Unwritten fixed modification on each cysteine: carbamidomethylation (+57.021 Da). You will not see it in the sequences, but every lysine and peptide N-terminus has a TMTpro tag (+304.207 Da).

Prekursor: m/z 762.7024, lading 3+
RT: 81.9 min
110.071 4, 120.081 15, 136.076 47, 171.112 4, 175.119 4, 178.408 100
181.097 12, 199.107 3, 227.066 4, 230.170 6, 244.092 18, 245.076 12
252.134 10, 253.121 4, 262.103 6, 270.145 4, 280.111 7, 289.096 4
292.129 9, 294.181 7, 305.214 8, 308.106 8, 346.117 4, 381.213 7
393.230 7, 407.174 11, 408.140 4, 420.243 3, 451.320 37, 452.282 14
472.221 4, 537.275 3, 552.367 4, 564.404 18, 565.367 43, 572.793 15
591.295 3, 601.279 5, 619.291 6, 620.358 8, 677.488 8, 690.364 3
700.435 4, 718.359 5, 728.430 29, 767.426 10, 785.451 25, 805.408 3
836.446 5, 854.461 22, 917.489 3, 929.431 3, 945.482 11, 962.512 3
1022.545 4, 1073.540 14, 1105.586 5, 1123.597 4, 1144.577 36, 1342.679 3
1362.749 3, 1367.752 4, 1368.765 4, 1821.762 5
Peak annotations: 262.103 y2, 452.282 b1, 565.367 b2, 728.430 b3, 785.451 b4, 945.482 b5, 1073.540 b6, 1144.577 b7, 1342.679 b9, 244.092 y2-H2O, 245.076 y2-NH3, 408.140 y3-NH3, 700.435 a3, 917.489 a5, 171.112 internal PT-CO, 181.097 internal PT-H2O, 199.107 internal PT, 252.134 internal APT-H2O, 270.145 internal APT, 280.111 internal CF-CO, 289.096 internal CQ, 292.129 internal YQ, 308.106 internal CF, 346.117 internal GCQ, 407.174 internal CFV, 472.221 internal PTIC, 619.291 internal PTICF, 718.359 internal PTICFV, 120.081 imm(F), 136.076 imm(Y), 305.214 whole tag
Call: FLYGCQAPTICFVYQD
Confidence: near certain
Close rivals: none found
Modified residues: only the fixed ones
Chemical formula: C99[13C]7H153N21[15N]2O29S2
Precursor mass error: +1.4 ppm
Bonds covered: 9 of 15
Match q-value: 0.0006
Species: Homo sapiens
Specificity: one end was not made by the enzyme

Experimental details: Organism of origin: Homo sapiens. Digestion of the proteins employed trypsin. Note that the data were acquired on Orbitrap Fusion Lumos with HCD fragmentation.